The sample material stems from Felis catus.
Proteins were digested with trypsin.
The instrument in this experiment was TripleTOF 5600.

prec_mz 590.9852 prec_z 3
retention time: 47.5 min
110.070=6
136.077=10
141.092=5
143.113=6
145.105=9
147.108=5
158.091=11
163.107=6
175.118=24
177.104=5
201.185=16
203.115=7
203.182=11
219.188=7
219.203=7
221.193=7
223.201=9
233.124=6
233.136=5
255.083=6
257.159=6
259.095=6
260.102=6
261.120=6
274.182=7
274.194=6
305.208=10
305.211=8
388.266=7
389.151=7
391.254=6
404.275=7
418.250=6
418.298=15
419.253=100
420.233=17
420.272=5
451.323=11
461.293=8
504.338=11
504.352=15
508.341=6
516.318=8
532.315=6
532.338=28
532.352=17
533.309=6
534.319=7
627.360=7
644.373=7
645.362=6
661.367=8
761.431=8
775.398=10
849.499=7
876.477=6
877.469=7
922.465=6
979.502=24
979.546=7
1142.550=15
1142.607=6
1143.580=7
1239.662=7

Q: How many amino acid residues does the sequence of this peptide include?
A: Residues: 12.

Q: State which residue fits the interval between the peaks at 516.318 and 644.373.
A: With a residue mass of 128.059, glutamine (Q) matches the gap of 128.055.

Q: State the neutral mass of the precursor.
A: The neutral mass is 1769.934 Da, from (m/z − 1.00728) × 3.

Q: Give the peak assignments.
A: 175.118 -> y1, 516.318 -> y4, 644.373 -> y5, 775.398 -> y6, 922.465 -> y7, 979.502 -> y8, 1142.550 -> y9, 419.253 -> b1, 532.338 -> b2, 158.091 -> y1-NH3, 257.159 -> y2-NH3, 391.254 -> a1, 504.338 -> a2, 261.120 -> PY internal, 136.077 -> immonium Y, 305.211 -> whole tag

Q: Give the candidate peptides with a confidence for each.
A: [+304.2054]-NLPYGFMQELVR
Probability correct: 99%